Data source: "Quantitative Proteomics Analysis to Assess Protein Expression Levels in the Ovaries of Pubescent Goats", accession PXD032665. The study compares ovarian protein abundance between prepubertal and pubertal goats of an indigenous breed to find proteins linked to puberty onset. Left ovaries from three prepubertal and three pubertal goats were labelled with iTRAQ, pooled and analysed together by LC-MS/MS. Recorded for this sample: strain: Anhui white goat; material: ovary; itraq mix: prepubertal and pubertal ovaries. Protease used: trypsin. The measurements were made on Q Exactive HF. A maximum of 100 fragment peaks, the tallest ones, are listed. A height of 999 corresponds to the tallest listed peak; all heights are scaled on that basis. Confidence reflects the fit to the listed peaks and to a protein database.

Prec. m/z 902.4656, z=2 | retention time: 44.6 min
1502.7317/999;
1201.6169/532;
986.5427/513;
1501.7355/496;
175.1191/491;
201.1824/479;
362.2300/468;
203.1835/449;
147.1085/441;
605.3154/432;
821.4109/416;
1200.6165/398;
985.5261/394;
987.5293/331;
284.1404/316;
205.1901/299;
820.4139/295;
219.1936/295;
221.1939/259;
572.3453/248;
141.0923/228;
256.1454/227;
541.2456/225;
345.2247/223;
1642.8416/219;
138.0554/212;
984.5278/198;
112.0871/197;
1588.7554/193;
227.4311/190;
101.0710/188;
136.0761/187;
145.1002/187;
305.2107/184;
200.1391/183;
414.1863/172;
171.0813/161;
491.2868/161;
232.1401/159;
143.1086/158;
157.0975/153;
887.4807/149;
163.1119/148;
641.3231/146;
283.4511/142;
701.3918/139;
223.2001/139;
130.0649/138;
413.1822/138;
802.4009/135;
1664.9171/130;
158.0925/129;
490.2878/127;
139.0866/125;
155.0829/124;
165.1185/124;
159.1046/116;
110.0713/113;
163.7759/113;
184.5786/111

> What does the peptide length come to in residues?
It has 13 residues.

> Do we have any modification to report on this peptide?
Yes. On the peptide: an iTRAQ 8-plex tag on the N-terminus.

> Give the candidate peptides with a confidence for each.
(itraq8)-GQDSQPWEQVLGR
Match confidence: 99%

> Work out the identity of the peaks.
- 101.0710: imm(Q)
- 112.0871: imm(R-NH3)
- 158.0925: y1-NH3
- 175.1191: y1
- 232.1401: y2
- 305.2107: tag ion
- 345.2247: y3
- 362.2300: b1
- 413.1822: PWE internal
- 490.2878: b2
- 572.3453: y5
- 605.3154: b3
- 701.3918: y6
- 802.4009: b5-H2O
- 820.4139: b5
- 887.4807: y7
- 984.5278: y8

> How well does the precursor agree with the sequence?
Calc. m/z 902.4682, error -2.9 ppm.

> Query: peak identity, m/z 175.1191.
The ion observed at m/z 175.1191 is y1. It represents the last residue (R), charge 1+.